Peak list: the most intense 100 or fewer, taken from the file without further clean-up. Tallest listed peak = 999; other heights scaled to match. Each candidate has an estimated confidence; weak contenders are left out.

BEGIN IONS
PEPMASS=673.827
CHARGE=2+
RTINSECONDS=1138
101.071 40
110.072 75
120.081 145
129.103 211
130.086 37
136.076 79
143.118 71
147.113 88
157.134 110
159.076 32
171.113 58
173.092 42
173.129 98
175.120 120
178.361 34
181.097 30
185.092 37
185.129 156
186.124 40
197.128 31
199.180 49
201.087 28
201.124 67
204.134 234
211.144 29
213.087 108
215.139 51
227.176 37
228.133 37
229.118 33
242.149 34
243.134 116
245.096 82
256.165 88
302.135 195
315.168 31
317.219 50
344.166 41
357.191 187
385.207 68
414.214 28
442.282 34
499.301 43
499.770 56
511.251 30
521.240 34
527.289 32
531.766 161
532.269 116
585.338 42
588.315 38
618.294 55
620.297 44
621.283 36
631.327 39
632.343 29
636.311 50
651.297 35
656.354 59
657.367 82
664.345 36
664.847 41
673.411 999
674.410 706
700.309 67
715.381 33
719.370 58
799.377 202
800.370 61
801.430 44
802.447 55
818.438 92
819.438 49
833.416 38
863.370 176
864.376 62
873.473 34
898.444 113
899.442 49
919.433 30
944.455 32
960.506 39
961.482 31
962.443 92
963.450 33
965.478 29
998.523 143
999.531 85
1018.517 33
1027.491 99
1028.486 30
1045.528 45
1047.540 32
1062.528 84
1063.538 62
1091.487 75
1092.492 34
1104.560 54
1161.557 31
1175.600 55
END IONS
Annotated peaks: 136.076 (immonium Y); 175.120 (y1); 256.165 (b3); 385.207 (b4); 636.311 (y5-CH4SO); 700.309 (y5); 799.377 (y6-CH4SO); 863.370 (y6); 864.376 (y6 iso1); 898.444 (y7-CH4SO); 899.442 (y7-CH4SO iso1); 962.443 (y7); 963.450 (y7 iso1); 1027.491 (y8-CH4SO); 1028.486 (y8-CH4SO iso1); 1091.487 (y8); 1092.492 (y8 iso1)
Suggested sequence: AALEVYTNYM[+15.9949]R, probability 0.90
Mods: oxidation on M10
Molecular formula: C59H91N15O19S
Calculated mass: 1345.6336 Da
Explained intensity: 18%
Backbone bonds with an ion: 5 of 10
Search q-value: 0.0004
From protein: Chemotaxis protein CheX (VC_1197, Q9KSQ9)
Residues: 76-86
Precursor neutral mass: 1345.639 Da
Order taken from the database: A1-L3, T7-M10

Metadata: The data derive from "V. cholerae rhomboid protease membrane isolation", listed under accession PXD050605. The sample originates from Vibrio cholerae O1 biovar El Tor str. N16961. Conditions of this sample: strain: N16961; material: membrane fraction; fraction: gel band 10. Digestion of the proteins employed trypsin. Spectra were acquired on Orbitrap Fusion Lumos.